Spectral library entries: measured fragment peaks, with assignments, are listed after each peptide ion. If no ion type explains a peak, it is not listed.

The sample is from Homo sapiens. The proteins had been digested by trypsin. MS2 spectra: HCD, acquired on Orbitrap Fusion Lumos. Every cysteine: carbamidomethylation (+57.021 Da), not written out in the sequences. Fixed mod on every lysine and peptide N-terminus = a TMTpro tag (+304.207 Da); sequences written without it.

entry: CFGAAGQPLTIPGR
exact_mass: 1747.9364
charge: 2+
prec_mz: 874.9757
|M/Z|intensity|label|
|---:|---:|---:|
|175.119|274|y1|
|305.214|231|tag ion|
|312.166|203|y3-17|
|329.193|948|y3|
|442.276|189|y4|
|465.246|354|b1|
|584.317|116|a2|
|612.313|185|b2|
|740.371|214|b4|
|753.460|613|y7|
|811.408|460|b5|
|868.432|224|b6|
|938.540|350|y9|
|996.488|999|b7|
|1009.577|252|y10|
|1137.636|528|y12|
|1206.625|222|b9|
|1284.705|525|y13|
|1307.672|161|b10|
|1420.756|196|b11|
ID confidence: 99%

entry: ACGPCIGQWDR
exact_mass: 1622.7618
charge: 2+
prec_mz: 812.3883
|M/Z|intensity|label|
|---:|---:|---:|
|158.092|72|y1-17|
|159.092|128|W immonium|
|175.119|999|y1|
|305.214|187|tag ion|
|348.257|153|a1|
|376.252|657|b1|
|459.198|107|y3-17|
|476.225|139|y3|
|536.282|295|b2|
|593.304|271|b3|
|661.306|304|y5|
|774.389|87|y6|
|803.383|100|precursor-18(2+)|
|803.879|136|precursor-17(2+)|
|822.394|72|a5|
|850.388|412|b5|
|935.473|137|a6|
|963.471|219|b6|
|1020.494|161|b7|
|1031.471|326|y8|
|1088.494|473|y9|
|1148.551|302|b8|
|1248.524|653|y10|
|1449.646|410|b10|
ID confidence: 99%

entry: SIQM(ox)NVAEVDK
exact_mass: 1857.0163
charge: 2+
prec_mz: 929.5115
|M/Z|intensity|label|
|---:|---:|---:|
|305.215|77|tag ion|
|392.247|180|b1|
|451.321|217|y1|
|477.334|46|a2|
|487.320|31|b2-18|
|505.331|129|b2|
|566.348|135|y2|
|633.390|123|b3|
|665.417|113|y3|
|716.427|35|b4-64|
|776.456|57|y4-18|
|780.424|38|b4|
|794.460|88|y4|
|830.469|47|b5-64|
|865.496|198|y5|
|894.469|60|b5|
|897.516|999|precursor-64(2+)|
|920.510|41|precursor-18(2+)|
|920.999|52|precursor-17(2+)|
|964.565|52|y6|
|993.537|80|b6|
|1000.575|63|b7-64|
|1064.573|53|b7|
|1078.608|81|y7|
|1129.617|85|b8-64|
|1161.643|70|y8-64|
|1193.613|63|b8|
|1228.688|66|b9-64|
|1289.701|64|y9-64|
|1292.683|57|b9|
|1343.713|101|b10-64|
|1402.791|42|y10-64|
|1407.708|49|b10|
ID confidence: 99%